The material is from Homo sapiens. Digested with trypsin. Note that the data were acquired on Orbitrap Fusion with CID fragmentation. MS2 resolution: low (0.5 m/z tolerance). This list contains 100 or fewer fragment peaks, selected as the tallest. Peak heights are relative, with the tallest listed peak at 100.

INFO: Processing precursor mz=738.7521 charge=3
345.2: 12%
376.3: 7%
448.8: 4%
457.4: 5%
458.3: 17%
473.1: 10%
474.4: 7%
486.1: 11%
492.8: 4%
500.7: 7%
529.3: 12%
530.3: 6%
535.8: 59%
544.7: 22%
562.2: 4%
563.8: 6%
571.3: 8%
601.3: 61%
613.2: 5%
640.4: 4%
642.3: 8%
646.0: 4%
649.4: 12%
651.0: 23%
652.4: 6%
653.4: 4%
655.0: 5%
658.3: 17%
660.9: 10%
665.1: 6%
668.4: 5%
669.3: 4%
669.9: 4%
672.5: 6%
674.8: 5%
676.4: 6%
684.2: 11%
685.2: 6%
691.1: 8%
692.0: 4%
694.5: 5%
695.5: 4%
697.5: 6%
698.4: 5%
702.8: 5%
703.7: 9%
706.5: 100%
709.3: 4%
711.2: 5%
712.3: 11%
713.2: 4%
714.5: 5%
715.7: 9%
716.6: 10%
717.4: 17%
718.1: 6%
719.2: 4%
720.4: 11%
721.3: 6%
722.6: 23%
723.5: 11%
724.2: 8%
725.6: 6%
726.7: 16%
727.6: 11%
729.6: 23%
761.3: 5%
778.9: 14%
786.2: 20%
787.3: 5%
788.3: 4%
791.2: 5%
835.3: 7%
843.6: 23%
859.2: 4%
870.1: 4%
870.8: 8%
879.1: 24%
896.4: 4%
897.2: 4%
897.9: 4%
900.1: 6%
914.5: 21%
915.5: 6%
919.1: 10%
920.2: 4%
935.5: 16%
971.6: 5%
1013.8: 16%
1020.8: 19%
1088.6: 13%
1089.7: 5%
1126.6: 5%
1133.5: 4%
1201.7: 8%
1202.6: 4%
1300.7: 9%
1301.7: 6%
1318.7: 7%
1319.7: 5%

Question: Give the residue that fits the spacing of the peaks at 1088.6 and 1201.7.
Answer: Gap of 113.1 observed, consistent with residue mass 113.1 for leucine or isoleucine (L/I).

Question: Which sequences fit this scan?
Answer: {"(tmt)-LGGNYGPTVLVQQEALK(ac)R": 0.99}

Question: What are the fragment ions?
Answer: 345.2: y2, 458.3: y3, 529.3: y4, 658.3: y5, 914.5: y7, 1126.6: y9, 563.8: y9(2+), 712.3: y12(2+), 571.3: b4, 1088.6: b9, 544.7: b9(2+), 1201.7: b10, 601.3: b10(2+), 1300.7: b11, 651.0: b11(2+), 778.9: b13(2+), 843.6: b14(2+), 879.1: b15(2+), 935.5: b16(2+), 1020.8: b17(2+), 896.4: y7-H2O, 717.4: b5-NH3, 535.8: b9-H2O(2+), 915.5: y7 isotope, 1089.7: b9 isotope, 1202.6: b10 isotope, 1301.7: b11 isotope

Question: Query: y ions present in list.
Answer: y2, y3, y4, y5, y7, y9 and y12.

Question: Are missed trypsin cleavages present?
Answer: Missed sites: 0.

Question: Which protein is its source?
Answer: Branched-chain-amino-acid aminotransferase, mitochondrial (BCAT2, O15382), residues 230 to 247.

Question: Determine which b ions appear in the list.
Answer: b4, b9, b10, b11, b13, b14, b15, b16 and b17.